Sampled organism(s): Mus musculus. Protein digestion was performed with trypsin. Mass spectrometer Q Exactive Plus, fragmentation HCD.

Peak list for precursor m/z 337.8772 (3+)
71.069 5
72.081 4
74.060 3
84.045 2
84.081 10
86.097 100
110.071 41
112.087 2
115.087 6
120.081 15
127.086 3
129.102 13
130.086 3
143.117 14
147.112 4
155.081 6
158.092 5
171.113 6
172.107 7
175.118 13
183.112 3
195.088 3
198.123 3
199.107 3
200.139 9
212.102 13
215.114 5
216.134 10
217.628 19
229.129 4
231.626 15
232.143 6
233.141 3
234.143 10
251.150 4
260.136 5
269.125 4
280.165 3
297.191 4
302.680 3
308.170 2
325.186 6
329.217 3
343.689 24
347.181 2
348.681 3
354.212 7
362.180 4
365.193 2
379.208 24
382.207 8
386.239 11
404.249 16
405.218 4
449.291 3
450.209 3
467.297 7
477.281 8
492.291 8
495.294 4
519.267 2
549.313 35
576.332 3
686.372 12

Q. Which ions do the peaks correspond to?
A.
m/z 147.11: y1 +K
m/z 74.06: y1++
m/z 234.14: y2 +S
m/z 404.25: y4 +GI
m/z 155.08: b2 +GP
m/z 212.10: b3 +G
m/z 325.19: b4 +I
m/z 382.21: b5 +G
m/z 495.29: b6 +L
m/z 129.10: y1-H2O
m/z 130.09: y1-NH3
m/z 216.13: y2-H2O
m/z 329.22: y3-H2O
m/z 386.24: y4-H2O
m/z 477.28: b6-H2O
m/z 127.09: a2
m/z 297.19: a4
m/z 354.21: a5
m/z 467.30: a6
m/z 84.08: imm. K-NH3
m/z 86.10: imm. L/I

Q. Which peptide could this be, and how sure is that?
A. GPGIGLLGISK
Certainty: very strong

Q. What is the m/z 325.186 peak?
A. The m/z 325.186 peak is b4, meaning the first 4 residues (GPGI), charge 1+.

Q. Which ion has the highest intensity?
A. The signal at m/z 86.097 corresponds to imm. L/I, namely the immonium ion of leucine or isoleucine.

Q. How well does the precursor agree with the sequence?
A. By calculation the m/z is 337.8781, which means an error of -2.6 ppm.

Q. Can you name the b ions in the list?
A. b2, b3, b4, b5 and b6.